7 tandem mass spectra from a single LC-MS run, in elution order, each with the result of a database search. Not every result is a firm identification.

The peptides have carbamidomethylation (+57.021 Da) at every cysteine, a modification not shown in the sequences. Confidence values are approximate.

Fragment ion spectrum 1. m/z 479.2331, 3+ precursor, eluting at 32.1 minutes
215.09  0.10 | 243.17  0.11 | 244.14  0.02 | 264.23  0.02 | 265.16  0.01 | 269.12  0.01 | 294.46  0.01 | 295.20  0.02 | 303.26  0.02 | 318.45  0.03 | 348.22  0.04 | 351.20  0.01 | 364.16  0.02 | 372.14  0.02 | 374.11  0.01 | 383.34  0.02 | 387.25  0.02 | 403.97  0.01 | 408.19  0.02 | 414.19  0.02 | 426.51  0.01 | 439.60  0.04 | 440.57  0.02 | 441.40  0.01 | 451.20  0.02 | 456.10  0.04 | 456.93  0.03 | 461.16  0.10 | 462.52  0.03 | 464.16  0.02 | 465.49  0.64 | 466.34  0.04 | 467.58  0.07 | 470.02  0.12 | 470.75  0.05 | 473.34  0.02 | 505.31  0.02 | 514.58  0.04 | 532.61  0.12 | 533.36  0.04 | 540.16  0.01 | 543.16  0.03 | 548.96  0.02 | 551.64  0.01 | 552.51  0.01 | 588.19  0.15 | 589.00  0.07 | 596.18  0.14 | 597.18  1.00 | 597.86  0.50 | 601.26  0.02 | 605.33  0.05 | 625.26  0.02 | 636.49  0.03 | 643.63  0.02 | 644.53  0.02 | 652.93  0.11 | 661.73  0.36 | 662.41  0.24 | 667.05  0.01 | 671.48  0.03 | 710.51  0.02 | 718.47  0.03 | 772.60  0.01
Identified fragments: 215.09 -> a2, 243.17 -> b2, 303.26 -> y2, 383.34 -> y6²⁺, 505.31 -> y4, 532.61 -> y8²⁺, 588.19 -> y9-H2O²⁺, 597.18 -> y9²⁺, 652.93 -> y10-H2O²⁺, 661.73 -> y10²⁺, 671.48 -> b5
Candidates, best first:
- LEEWIEMSN[+0.9840]RK [probable]
Mods: deamidation on N9
Molecular formula: C62H98N16O21S
Theoretical neutral mass: 1434.6813 Da
Intensity explained: 41%
Source protein: General stress protein 13 (yugI, P80870)
Species: Bacillus subtilis
Order not shown by the fragments: W4-I5, E6-M7, S8-N9, R10-K11

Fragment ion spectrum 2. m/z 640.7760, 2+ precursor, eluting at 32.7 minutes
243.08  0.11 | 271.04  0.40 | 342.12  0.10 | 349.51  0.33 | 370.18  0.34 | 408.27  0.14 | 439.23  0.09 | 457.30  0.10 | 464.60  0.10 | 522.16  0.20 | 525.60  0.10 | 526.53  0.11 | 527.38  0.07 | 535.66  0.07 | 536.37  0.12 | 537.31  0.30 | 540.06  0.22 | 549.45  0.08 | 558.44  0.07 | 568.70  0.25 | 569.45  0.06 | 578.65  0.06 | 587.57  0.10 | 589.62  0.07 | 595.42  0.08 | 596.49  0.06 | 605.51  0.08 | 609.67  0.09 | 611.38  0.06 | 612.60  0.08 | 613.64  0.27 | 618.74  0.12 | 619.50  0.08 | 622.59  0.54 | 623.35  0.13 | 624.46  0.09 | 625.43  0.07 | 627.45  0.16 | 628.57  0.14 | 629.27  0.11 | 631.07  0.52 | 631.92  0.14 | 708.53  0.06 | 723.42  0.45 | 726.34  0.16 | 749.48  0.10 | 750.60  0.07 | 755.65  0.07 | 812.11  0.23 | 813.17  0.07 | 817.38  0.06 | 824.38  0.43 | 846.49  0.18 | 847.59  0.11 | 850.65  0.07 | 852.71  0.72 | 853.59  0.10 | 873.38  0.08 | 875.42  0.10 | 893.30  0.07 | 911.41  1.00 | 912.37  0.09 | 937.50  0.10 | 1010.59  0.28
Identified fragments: 243.08 -> a2, 271.04 -> b2, 342.12 -> a3, 370.18 -> b3, 408.27 -> y3, 439.23 -> b4-H2O, 457.30 -> b4, 537.31 -> y4, 558.44 -> b5, 723.42 -> y5, 726.34 -> b6-H2O, 824.38 -> y6, 873.38 -> b7, 911.41 -> y7, 912.37 -> y7 isotope, 1010.59 -> y8
Candidates, best first:
- [+26.0157]-EDVSTWECTK [probable]
Mods: an acetaldehyde adduct on the N-terminus
Theoretical neutral mass: 1279.5391 Da
Intensity explained: 38%
Source protein: Uncharacterized protein YdjO (ydjO, O34759)
Species: Bacillus subtilis
Order not shown by the fragments: E1-D2, C8-K10

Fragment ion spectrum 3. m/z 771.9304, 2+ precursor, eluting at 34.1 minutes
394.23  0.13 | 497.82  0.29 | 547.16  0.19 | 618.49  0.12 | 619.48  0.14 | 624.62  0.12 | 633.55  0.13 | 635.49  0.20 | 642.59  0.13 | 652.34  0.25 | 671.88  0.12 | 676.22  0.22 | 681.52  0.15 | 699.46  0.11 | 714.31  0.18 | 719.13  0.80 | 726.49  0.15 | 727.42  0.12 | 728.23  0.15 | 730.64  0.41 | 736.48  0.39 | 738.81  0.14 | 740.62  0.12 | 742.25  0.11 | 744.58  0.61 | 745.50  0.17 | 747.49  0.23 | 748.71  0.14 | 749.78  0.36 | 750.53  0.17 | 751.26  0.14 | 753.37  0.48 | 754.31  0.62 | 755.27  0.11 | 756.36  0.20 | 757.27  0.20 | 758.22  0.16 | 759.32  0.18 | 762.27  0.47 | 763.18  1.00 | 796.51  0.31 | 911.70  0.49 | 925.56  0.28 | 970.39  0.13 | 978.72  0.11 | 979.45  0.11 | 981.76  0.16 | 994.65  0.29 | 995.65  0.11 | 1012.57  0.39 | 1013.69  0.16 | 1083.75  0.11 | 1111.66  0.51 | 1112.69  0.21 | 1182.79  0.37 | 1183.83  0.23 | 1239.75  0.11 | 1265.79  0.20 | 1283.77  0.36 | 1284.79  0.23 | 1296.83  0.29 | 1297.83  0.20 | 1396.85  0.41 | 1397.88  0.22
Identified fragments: 394.23 -> b5-H2O, 618.49 -> y6, 642.59 -> b13²⁺, 681.52 -> b7, 730.64 -> y14²⁺, 747.49 -> y7, 763.18 -> parent-H2O²⁺, 796.51 -> b8, 925.56 -> b9, 994.65 -> b10-H2O, 995.65 -> b10-H2O isotope, 1012.57 -> b10, 1013.69 -> b10 isotope, 1111.66 -> b11, 1112.69 -> b11 isotope, 1182.79 -> b12, 1183.83 -> b12 isotope, 1265.79 -> b13-H2O, 1283.77 -> b13, 1284.79 -> b13 isotope, 1396.85 -> b14, 1397.88 -> b14 isotope
Candidates, best first:
- [+26.0157]-GGASLLRDESVATLK [uncertain]

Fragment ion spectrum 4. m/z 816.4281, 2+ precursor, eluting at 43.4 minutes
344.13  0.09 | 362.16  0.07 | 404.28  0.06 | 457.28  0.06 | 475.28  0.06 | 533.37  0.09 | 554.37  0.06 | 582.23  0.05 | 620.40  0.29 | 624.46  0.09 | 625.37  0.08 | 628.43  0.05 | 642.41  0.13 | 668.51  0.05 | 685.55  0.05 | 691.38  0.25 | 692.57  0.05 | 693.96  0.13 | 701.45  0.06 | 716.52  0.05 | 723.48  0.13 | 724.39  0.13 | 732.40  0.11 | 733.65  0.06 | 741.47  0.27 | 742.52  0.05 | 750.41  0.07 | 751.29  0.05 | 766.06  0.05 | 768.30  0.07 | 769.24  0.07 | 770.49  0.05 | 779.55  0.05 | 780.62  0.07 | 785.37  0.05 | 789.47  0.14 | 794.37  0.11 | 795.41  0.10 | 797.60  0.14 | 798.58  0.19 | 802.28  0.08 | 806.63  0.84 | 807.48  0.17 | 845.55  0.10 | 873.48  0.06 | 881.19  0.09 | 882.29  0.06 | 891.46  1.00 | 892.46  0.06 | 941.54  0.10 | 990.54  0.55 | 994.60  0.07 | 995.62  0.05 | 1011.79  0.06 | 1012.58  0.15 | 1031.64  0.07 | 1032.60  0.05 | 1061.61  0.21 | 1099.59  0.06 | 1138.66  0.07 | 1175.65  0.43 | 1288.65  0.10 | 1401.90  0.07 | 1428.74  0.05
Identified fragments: no ion series assigned
Candidates, best first: none found

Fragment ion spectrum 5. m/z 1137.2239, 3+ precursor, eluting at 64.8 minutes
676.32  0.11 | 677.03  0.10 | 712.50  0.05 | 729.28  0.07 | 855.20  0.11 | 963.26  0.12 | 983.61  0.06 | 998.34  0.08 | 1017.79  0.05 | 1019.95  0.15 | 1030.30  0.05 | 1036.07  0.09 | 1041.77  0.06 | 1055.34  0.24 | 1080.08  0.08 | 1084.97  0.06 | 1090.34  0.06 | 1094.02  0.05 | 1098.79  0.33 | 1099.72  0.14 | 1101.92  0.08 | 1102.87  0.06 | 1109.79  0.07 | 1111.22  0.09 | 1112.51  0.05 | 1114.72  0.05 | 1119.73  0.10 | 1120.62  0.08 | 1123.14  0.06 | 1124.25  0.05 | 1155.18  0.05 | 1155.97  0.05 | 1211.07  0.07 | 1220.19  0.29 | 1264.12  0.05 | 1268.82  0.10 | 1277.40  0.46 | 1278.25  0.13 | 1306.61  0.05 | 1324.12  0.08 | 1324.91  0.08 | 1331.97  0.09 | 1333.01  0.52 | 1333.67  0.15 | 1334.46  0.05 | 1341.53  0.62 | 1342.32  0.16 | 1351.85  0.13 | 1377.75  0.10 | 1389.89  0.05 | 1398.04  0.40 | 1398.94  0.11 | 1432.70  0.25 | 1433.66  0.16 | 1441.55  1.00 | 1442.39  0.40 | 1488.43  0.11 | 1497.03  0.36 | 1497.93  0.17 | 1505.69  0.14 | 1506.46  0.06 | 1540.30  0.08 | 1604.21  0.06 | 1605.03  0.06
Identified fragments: 676.32 -> y12²⁺, 729.28 -> b7, 855.20 -> y15²⁺, 963.26 -> y17²⁺, 1019.95 -> y18²⁺, 1055.34 -> y19²⁺, 1098.79 -> y20²⁺, 1155.18 -> y21²⁺, 1277.40 -> y23²⁺, 1333.67 -> y12-H2O, 1341.53 -> y24²⁺, 1351.85 -> y12, 1398.04 -> y25²⁺, 1441.55 -> y26²⁺, 1505.69 -> y27²⁺
Candidates, best first:
- ATDLQSIQDEISALTDEIDGISNRTEFN[+0.9840]GKK [favoured]
- ATDLQSIQDEISALTDEIDGISN[+0.9840]RTEFNGKK [outside chance]
Source protein: Flagellin (hag, P02968)
Species: Bacillus subtilis

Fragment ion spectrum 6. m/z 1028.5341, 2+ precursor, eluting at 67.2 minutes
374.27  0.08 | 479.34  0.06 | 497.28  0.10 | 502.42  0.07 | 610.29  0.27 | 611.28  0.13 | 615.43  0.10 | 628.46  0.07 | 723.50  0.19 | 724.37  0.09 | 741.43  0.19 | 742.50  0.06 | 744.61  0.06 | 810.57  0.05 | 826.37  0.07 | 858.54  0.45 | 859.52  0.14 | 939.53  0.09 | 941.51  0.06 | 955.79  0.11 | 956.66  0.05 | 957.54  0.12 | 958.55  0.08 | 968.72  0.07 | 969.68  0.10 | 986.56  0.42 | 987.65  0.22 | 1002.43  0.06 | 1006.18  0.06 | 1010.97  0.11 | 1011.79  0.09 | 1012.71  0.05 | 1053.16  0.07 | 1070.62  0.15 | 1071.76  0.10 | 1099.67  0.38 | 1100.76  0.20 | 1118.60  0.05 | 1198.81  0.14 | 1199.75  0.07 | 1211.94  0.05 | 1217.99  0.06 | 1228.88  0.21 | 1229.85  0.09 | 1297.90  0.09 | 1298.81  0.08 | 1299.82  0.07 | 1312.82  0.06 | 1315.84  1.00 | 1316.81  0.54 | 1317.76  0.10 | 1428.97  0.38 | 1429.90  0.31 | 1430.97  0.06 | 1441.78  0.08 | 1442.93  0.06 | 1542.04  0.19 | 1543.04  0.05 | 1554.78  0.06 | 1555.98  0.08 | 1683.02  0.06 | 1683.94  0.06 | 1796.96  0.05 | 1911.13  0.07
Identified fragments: 374.27 -> y3, 497.28 -> b5-H2O, 502.42 -> y4, 610.29 -> b6-H2O, 615.43 -> y5, 628.46 -> b6, 723.50 -> b7-H2O, 741.43 -> b7, 742.50 -> b7 isotope, 744.61 -> y6, 810.57 -> b8-H2O, 858.54 -> y7, 859.52 -> y7 isotope, 939.53 -> b9-H2O, 957.54 -> b9, 958.55 -> b9 isotope, 968.72 -> y8-H2O, 969.68 -> y8-NH3, 986.56 -> y8, 987.65 -> y8 isotope, 1070.62 -> b10, 1071.76 -> b10 isotope, 1099.67 -> y9, 1100.76 -> y9 isotope, 1198.81 -> b11, 1199.75 -> b11 isotope, 1228.88 -> y10, 1229.85 -> y10 isotope, 1312.82 -> b12, 1315.84 -> y11, 1316.81 -> y11 isotope, 1428.97 -> y12, 1429.90 -> y12 isotope, 1441.78 -> b13, 1442.93 -> b13 isotope, 1542.04 -> y13, 1543.04 -> y13 isotope, 1554.78 -> b14, 1683.02 -> b15, 1683.94 -> b15 isotope, 1796.96 -> b16
Candidates, best first:
- EGAEQIISEIQNQ[+0.9840]LQNLK [probable]
- EGAEQIISEIQN[+0.9840]QLQNLK [outside chance]
Mods: deamidation on Q13
Molecular formula: C87H146N24O33
Theoretical neutral mass: 2055.0484 Da
Intensity explained: 81%
Source protein: Transition state regulatory protein AbrB (abrB, P08874)
Species: Bacillus subtilis
Order not shown by the fragments: E1-Q5, L17-K18

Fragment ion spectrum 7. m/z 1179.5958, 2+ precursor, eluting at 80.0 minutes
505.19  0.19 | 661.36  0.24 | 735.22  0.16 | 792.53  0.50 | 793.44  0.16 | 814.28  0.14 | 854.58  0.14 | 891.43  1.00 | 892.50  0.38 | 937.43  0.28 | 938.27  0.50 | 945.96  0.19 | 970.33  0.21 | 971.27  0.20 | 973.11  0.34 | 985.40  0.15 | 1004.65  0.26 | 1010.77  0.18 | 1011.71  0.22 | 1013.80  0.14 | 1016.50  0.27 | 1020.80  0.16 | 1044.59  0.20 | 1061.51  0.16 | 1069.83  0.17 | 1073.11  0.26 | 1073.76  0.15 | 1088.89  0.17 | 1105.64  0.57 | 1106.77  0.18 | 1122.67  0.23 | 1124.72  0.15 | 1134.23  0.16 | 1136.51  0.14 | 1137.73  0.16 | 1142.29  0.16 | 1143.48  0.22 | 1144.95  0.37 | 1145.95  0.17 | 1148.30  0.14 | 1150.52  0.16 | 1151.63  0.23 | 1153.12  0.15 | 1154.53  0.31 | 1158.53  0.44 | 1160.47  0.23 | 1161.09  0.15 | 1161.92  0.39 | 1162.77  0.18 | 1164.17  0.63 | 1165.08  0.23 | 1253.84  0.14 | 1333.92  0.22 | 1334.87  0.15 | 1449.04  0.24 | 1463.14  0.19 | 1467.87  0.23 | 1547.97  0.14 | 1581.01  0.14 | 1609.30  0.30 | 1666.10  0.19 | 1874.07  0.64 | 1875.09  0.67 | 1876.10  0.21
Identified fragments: 505.19 -> y4, 661.36 -> y6, 792.53 -> y7, 793.44 -> y7 isotope, 891.43 -> y8, 892.50 -> y8 isotope, 973.11 -> y18²⁺, 1004.65 -> y9, 1016.50 -> y19²⁺, 1073.11 -> y20²⁺, 1105.64 -> y10, 1106.77 -> y10 isotope, 1122.67 -> b11-NH3, 1333.92 -> y12, 1334.87 -> y12 isotope, 1547.97 -> b15-H2O, 1874.07 -> y17, 1875.09 -> y17 isotope
Candidates, best first:
- VIISAPANEEDITIVMGVNEDK with an M+1 precursor [favoured]
- VIISAPAN[+0.9840]EEDITIVMGVNEDK [outside chance]

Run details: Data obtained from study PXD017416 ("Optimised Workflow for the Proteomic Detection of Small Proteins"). Sample species: Bacillus subtilis subsp. subtilis str. 168. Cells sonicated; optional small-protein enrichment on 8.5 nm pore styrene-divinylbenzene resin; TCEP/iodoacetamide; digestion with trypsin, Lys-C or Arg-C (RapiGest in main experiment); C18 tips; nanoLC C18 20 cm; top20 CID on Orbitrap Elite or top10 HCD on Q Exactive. The sample: strain: 168 trp+; material: cells (intracellular proteins); extract: Lys-C digest; method: LTQ Orbitrap Elite, CID. The digest was prepared with trypsin. Fragmented using CID. Fragments were measured at unit resolution, so match them within 0.5 m/z.